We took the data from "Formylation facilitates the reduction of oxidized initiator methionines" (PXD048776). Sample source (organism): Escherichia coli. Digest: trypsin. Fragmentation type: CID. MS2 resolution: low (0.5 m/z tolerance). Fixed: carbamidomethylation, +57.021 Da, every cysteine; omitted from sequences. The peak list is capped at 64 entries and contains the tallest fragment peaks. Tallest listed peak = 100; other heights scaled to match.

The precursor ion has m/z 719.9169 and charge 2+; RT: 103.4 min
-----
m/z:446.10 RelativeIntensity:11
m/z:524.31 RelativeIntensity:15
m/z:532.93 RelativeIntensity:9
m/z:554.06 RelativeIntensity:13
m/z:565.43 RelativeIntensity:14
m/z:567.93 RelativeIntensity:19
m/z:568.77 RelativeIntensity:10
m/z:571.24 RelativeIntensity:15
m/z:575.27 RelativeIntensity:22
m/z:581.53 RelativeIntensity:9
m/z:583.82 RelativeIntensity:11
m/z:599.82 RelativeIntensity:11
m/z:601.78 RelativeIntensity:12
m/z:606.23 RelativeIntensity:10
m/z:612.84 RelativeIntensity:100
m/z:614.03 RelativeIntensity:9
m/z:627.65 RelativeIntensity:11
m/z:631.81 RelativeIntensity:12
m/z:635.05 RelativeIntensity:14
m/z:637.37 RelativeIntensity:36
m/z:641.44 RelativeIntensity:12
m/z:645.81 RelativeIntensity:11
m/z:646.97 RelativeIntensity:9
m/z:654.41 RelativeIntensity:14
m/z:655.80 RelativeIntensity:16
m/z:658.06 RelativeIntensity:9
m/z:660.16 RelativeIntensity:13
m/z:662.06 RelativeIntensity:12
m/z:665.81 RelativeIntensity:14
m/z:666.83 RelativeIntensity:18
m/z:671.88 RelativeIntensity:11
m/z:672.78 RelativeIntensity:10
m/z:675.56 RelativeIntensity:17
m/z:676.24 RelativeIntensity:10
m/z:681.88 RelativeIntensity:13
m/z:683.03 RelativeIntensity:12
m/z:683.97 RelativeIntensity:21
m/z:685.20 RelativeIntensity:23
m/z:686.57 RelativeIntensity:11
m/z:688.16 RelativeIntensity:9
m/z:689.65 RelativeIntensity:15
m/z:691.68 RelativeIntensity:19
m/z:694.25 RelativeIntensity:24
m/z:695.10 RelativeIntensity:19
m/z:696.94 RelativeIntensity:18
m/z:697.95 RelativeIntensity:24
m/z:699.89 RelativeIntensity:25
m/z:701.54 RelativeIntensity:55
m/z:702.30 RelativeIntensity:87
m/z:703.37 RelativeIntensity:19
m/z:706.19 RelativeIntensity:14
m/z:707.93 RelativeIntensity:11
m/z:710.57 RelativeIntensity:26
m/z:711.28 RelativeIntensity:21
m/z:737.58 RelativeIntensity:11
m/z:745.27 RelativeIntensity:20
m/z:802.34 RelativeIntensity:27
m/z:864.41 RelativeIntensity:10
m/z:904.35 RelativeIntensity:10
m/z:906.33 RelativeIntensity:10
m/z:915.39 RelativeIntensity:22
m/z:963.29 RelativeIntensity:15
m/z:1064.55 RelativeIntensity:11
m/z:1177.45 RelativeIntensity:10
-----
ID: DVPVILGGIEASLR 0.99
Modifications: none
Chemical formula: C64H111N17O20
Monoisotopic mass: 1437.8191 Da
Error: +0.1 ppm
Intensity explained: 28%
Backbone bonds with an ion: 8 of 13
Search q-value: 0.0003
From protein: UPF0313 protein YgiQ (ygiQ, Q8XBS7)
Organism: Escherichia coli
Precursor neutral mass: 1437.819 Da
Stretches of unproven order: D1-V2, P3-I5, S12-R14
Fragment assignments:
446.10: y4
575.27: y5
688.16: y6
745.27: y7
802.34: y8
915.39: y9
612.84: y12^2
524.31: b5
637.37: b6
694.25: b7
864.41: b9
1064.55: b11
676.24: b7-H2O